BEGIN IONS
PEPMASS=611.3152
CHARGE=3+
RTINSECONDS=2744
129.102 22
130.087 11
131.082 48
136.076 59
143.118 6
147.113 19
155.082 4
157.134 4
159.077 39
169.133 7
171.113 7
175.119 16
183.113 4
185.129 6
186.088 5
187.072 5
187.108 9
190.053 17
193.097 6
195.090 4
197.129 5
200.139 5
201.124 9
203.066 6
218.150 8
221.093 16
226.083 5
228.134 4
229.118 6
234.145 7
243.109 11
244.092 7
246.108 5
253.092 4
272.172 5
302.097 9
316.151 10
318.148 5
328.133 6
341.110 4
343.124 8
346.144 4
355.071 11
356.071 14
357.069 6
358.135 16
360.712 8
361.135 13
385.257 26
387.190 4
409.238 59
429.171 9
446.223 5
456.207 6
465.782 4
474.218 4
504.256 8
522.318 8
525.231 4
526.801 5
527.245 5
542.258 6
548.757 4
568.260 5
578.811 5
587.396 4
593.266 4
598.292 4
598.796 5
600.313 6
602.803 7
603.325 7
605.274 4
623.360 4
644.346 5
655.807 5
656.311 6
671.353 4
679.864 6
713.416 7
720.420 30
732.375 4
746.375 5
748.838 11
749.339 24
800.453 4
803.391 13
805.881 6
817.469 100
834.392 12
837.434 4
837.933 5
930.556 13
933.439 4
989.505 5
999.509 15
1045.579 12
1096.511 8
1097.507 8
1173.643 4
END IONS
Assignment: SASDLANQDLPPTHPIR (high)
Mods: none
Elemental formula: C78H126N24O27
Bond coverage: 14 of 16
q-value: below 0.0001
Protein match: 14-3-3-like protein (1433:1, D7FN58)
Residues: 151-167
Protein's organism: Ectocarpus siliculosus
Neutral mass: 1830.924 Da
Stretches of unproven order: S1-A2, P15-I16
Assigned peaks: y1 at 175.119 | y3 at 385.257 | y4 at 522.318 | y5 at 623.360 | y6 at 720.420 | y6(2+) at 360.712 | y7 at 817.469 | y7(2+) at 409.238 | y8 at 930.556 | y8(2+) at 465.782 | y9 at 1045.579 | y10 at 1173.643 | y11(2+) at 644.346 | y12(2+) at 679.864 | y15(2+) at 837.434 | b2 at 159.077 | b3 at 246.108 | b4 at 361.135 | b5 at 474.218 | y7-NH3 at 800.453 | y10-NH3(2+) at 578.811 | y12-NH3(2+) at 671.353 | b4-H2O at 343.124 | b5-H2O at 456.207 | b6-H2O at 527.245 | a2 at 131.082 | a5 at 446.223 | LA-CO internal at 157.134 | LA internal at 185.129 | AN internal at 186.088 | DL-CO internal at 201.124 | SD internal at 203.066 | DL internal at 229.118 | NQ internal at 243.109 | QD internal at 244.092 | SDL internal at 316.151 | NQD internal at 358.135 | ASDL internal at 387.190 | ANQD internal at 429.171 | y15(2+)+i at 837.933

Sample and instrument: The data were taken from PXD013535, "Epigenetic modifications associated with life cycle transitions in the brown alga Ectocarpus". Species: Ectocarpus siliculosus. Recorded for this sample: strain: Ec32; material: histones from isolated nuclei; extract: acid-extracted histones, SDS-PAGE gel band, protease digest. Protease: trypsin. The instrument was Q Exactive HF-X, and the fragmentation method was HCD.